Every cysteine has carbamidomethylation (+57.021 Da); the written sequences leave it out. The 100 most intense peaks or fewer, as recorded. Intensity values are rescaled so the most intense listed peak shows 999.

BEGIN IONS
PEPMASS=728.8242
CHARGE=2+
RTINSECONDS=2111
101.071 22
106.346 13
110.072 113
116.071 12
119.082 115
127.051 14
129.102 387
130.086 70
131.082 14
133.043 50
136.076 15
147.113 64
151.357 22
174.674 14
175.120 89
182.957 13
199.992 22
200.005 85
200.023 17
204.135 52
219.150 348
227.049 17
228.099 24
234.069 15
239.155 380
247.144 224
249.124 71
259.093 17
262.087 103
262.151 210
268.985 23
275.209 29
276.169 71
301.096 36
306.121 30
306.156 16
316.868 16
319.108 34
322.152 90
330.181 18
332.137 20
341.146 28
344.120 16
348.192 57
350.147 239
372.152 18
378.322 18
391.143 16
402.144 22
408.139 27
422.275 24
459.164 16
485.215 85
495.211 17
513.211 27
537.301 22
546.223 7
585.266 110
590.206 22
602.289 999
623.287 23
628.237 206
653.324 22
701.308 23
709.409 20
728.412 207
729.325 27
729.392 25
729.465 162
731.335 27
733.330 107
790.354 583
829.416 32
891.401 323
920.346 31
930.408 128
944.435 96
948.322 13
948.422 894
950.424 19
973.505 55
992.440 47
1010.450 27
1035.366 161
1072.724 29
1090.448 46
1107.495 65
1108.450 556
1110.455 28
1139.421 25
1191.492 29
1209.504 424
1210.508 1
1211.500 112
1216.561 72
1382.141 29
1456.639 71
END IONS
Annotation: y1 = 147.113; y2 = 275.209; y3 = 422.275; y4 = 537.301; y6 = 829.416; y7 = 944.435; y8 = 1107.495; b3 = 350.147; b4 = 513.211; b5 = 628.237; b7 = 920.346; b8 = 1035.366; y1-18 = 129.102; y1-17 = 130.086; b3-18 = 332.137; a3 = 322.152; a4 = 485.215; precursor = 1456.639; immonium Q = 101.071; immonium H = 110.072; immonium Y = 136.076
Plausible peptides:
#1 (-17.03)-QTHYDYEDFKK: probable
Modified residues: cyclisation to pyroglutamate on the N-terminus | Molecular formula: C67H89N15O22 | Calculated mass: 1455.6307 Da | Cleavages seen: 7 of 10 | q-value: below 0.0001
Likely co-fragmented peptide: VFTCGTGMPNESR, charge 2, m/z 728.32; its peaks: y1 = 175.120; b2 = 247.144; y2 = 262.151; b3 = 348.192; y5 = 602.289; y6 = 733.330; y7 = 790.354; y8 = 891.401; y9 = 948.422; y10 = 1108.450; y11 = 1209.504

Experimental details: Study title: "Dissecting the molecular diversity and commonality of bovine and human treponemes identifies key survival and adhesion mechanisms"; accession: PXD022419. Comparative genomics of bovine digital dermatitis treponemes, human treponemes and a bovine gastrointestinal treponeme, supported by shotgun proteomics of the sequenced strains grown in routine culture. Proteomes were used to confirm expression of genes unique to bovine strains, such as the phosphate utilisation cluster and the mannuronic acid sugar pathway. Experimental condition: organism: Treponema phagedenis; material: cell pellet. Proteins were digested with trypsin. The instrument was Q Exactive.